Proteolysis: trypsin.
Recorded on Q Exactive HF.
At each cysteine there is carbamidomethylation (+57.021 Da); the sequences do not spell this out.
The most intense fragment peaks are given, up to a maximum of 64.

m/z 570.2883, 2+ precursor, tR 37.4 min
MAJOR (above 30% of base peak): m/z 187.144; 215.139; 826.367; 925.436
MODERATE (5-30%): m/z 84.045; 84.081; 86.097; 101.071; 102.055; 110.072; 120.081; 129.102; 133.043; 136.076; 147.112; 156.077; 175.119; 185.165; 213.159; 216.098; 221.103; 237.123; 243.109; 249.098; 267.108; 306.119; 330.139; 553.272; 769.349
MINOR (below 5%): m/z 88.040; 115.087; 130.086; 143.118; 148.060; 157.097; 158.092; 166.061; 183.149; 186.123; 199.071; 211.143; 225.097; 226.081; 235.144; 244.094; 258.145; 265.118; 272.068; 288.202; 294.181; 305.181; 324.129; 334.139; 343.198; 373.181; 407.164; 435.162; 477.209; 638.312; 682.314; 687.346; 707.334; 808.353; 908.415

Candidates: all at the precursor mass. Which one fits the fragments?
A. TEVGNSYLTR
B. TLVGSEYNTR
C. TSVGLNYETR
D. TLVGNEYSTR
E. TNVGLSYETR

It's B: TLVGSEYNTR. The b and y ions that match come to 1 for A, 7 for B, 2 for C, 5 for D and 2 for E.

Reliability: near certain, 99%
Peaks accounted for:
m/z 84.05: Imm-E-H2O
m/z 86.10: Imm-L/I
m/z 102.06: Imm-E
m/z 129.10: internal VG-CO
m/z 136.08: Imm-Y
m/z 157.10: internal VG
m/z 158.09: y1-NH3
m/z 175.12: y1
m/z 185.17: internal LV-CO
m/z 187.14: a2
m/z 213.16: internal LV
m/z 215.14: b2
m/z 216.10: internal NT
m/z 373.18: y3-NH3
m/z 553.27: y4
m/z 682.31: y5
m/z 769.35: y6
m/z 808.35: y7-H2O
m/z 826.37: y7
m/z 908.42: y8-NH3
m/z 925.44: y8